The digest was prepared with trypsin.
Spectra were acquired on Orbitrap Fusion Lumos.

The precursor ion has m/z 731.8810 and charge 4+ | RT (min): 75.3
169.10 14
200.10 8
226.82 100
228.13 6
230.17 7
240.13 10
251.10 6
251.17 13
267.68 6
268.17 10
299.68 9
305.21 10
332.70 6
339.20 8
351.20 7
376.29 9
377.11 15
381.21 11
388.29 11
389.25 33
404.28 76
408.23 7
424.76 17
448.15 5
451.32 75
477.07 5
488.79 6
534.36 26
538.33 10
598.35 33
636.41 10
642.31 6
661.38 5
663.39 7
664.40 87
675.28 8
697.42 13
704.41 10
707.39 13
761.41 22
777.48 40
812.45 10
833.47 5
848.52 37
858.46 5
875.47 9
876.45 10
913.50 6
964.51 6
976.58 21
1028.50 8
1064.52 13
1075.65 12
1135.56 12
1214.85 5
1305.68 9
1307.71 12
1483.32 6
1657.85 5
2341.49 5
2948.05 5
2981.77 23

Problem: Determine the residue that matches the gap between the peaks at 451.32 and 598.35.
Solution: The gap is 147.03, which matches methionine (M) with oxidation, residue mass 147.04.

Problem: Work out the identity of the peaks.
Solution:
internal AP	169.10
internal AQ	200.10
internal QV	228.13
internal APA	240.13
y2-CH4SO++	267.68
internal PAV	268.17
y2++	299.68
tag ion	305.21
internal APAV	339.20
a1	376.29
internal M(ox)ND	377.11
y3++	381.21
b1	404.28
internal M(ox)NDA	448.15
y1	451.32
y2-CH4SO	534.36
y2	598.35
a3	636.41
b3	664.40
y3-CH4SO	697.42
y3	761.41
b4	777.48
y4-CH4SO	812.45
b5	848.52
y4	876.45
y5-CH4SO	913.50
b6	976.58
y6	1064.52
b7	1075.65
y7	1135.56

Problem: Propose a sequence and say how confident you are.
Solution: (tmtpro)-VPYIAQVM(ox)NDAPAVASTDYM(ox)K(tmtpro) 99%

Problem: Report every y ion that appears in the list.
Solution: y1, y2, y3, y4, y6 and y7.

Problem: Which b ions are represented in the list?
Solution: b1, b3, b4, b5, b6 and b7.

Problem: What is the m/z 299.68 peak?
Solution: The peak at m/z 299.68 belongs to y2++, i.e. the last 2 residues (MK), charge 2+.